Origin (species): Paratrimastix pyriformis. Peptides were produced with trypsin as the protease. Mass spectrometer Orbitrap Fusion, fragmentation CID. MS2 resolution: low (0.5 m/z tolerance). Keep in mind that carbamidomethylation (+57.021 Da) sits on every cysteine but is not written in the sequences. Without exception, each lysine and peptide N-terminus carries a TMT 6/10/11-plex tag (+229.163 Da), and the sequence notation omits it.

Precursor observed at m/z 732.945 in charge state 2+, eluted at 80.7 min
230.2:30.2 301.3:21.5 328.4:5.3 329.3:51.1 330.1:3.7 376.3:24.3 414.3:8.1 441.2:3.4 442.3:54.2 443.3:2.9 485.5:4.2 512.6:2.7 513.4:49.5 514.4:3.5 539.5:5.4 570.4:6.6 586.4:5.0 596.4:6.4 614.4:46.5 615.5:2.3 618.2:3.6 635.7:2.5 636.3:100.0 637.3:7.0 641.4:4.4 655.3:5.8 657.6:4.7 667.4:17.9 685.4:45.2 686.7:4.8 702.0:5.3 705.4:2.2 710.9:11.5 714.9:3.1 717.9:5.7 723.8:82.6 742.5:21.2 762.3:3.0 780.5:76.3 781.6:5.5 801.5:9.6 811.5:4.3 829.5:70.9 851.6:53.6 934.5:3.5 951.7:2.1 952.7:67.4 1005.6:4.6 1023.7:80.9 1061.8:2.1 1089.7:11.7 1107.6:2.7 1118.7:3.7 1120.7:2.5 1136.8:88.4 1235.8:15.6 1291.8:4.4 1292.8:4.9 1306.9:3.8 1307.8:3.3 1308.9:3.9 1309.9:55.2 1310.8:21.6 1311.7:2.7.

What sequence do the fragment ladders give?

Precursor m/z 732.945 at 2+ works out to 1463.875 Da neutral mass.

Here is the y series, read from the C-terminus and starting from water plus a proton (19.018):
y1 376.3: +357.3 = K(+229.16)
y2 539.5: +163.2 = Y
y3 636.3: +96.8 = P
y5 780.5: +144.2 = a gap consistent with G + S
y6 851.6: +71.1 = A
y7 952.7: +101.1 = T
y8 1023.7: +71.0 = A
y9 1136.8: +113.1 = L/I
From the last y ion to the intact peptide (MH+): 328.1 = V with the terminal +229.16

Beginning at a proton (1.007), read the b ions from the N-terminus:
b1 329.3: +328.3 = V with the terminal +229.16
b2 442.3: +113.0 = L/I
b3 513.4: +71.1 = A
b4 614.4: +101.0 = T
b5 685.4: +71.0 = A
b6 742.5: +57.1 = G
b7 829.5: +87.0 = S
b9 1089.7: +260.2 = a gap consistent with E + M, or F + L/I, or L/I + M(+15.99), or P + Y
What is left from the last b ion to MH+ less water: 357.2 = K(+229.16)

Match: VIATAGSPYK, calculated mass 1463.875 Da. The steps do not tell L from I, so the letters chosen there are not shown by the ladders.

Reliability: near certain, 99%
Peak assignments:
- 636.3: y3
- 1136.8: y9
- 723.8: precursor-H2O(2+)
- 1023.7: y8
- 780.5: y5
- 829.5: b7
- 952.7: y7
- 442.3: b2
- 851.6: y6
- 329.3: b1
- 513.4: b3
- 614.4: b4
- 685.4: b5
- 376.3: y1
- 301.3: a1
- 742.5: b6
- 667.4: b5-H2O
- 1089.7: b9
- 801.5: a7
- 414.3: a2
- 637.3: y3+i
- 596.4: b4-H2O
- 781.6: y5+i
- 539.5: y2
- 586.4: a4
- 657.6: a5
- 1005.6: y8-H2O
- 811.5: b7-H2O
- 485.5: a3
- 1118.7: y9-H2O
- 934.5: y7-H2O
- 514.4: b3+i
- 443.3: b2+i
- 615.5: b4+i
- 705.4: y4-H2O